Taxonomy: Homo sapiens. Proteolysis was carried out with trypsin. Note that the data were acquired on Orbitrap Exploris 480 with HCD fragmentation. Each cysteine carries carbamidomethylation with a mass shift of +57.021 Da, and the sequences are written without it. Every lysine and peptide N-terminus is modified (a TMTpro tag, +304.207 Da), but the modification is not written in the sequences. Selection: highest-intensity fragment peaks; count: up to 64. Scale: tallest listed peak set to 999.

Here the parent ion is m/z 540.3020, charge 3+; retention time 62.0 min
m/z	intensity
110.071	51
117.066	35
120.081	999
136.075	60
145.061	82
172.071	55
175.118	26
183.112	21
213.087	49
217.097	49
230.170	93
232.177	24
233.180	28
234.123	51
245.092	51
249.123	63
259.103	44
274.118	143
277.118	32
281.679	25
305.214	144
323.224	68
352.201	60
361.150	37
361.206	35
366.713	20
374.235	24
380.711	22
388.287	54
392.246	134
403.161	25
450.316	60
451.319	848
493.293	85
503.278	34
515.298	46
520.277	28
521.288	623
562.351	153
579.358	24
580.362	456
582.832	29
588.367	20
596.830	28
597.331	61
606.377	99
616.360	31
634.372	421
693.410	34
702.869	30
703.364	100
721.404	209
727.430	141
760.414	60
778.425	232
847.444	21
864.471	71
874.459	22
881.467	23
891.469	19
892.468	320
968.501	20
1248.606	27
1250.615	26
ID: SELSGNFEK
Estimated confidence: 99%
Formula: C59[13C]14H117N13[15N]4O23; Share of listed intensity explained: 78%; Cleavages seen: 8 of 8; Observed mass: 1617.884 Da; Stretches of unproven order: none
Identified fragments:
internal SG-CO: 117.066
Imm-F: 120.081
internal SG: 145.061
internal GN: 172.071
internal FE-CO: 249.123
internal SGN: 259.103
internal FE: 277.118
y2-H2O^2+: 281.679
cleaved tag: 305.214
b1: 392.246
y1: 451.319
a2: 493.293
b2-H2O: 503.278
b2: 521.288
y2-H2O: 562.351
y2: 580.362
a3: 606.377
b3-H2O: 616.360
b3: 634.372
a4: 693.410
b4: 721.404
y3: 727.430
b5-H2O: 760.414
b5: 778.425
a6: 864.471
b6-H2O: 874.459
y5-NH3: 881.467
b6: 892.468
y6-NH3: 968.501